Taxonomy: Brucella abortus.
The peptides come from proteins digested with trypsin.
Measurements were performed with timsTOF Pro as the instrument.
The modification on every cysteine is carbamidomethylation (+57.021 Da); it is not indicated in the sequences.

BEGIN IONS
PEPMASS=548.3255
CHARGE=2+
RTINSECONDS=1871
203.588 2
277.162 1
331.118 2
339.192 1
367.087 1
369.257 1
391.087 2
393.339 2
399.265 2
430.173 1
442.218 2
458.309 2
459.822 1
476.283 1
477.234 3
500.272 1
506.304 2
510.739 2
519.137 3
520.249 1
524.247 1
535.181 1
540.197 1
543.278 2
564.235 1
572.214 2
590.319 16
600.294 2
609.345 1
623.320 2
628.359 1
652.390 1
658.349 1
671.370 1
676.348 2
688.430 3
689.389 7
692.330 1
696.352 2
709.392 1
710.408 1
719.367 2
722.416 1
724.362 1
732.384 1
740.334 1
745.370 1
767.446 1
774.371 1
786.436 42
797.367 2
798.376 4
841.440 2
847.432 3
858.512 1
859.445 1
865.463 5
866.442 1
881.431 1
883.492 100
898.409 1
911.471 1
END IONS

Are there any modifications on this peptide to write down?
No modification to report.

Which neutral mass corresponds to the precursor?
(m/z − 1.00728) × 2 = 1094.636 Da.

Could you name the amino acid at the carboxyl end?
Lysine, i.e. K.

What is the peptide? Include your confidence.
VLPPVLSGGEK, 99%

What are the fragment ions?
477.23 [y5] | 590.32 [y6] | 689.39 [y7] | 786.44 [y8] | 883.49 [y9] | 671.37 [y7-H2O]

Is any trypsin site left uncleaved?
None.

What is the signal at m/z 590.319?
The annotation at m/z 590.319 is y6, which stands for the last 6 residues (LSGGEK), charge 1+.